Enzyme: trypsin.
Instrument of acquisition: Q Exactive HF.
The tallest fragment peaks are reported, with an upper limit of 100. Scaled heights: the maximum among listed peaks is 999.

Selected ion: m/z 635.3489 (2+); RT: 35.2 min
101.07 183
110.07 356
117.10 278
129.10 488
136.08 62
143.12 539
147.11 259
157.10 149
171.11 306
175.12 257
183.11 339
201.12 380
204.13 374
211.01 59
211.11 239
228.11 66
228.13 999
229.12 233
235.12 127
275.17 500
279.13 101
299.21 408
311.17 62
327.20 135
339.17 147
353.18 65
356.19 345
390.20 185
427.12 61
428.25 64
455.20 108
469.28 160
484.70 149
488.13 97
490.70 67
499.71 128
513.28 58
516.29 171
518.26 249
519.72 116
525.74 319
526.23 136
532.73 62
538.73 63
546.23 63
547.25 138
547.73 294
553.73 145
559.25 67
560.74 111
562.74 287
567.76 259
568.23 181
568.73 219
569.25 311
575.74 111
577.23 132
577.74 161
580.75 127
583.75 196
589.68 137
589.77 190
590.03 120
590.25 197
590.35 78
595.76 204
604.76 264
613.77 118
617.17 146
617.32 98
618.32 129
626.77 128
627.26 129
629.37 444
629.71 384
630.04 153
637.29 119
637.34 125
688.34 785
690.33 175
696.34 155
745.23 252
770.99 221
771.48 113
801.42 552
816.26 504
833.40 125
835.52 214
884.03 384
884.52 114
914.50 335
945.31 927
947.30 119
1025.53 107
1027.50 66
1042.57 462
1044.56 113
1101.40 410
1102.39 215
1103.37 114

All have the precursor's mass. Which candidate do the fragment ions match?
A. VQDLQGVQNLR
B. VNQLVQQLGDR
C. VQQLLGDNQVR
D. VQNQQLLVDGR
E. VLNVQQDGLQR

Answer: C, VQQLLGDNQVR.

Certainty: 99%
Peak assignments: 101.07 = Q immonium, 175.12 = y1, 211.11 = b2-NH3, 228.13 = b2, 339.17 = b3-NH3, 356.19 = b3, 469.28 = b4, 516.29 = y4, 688.34 = y6, 801.42 = y7, 914.50 = y8, 1025.53 = y9-NH3, 1042.57 = y9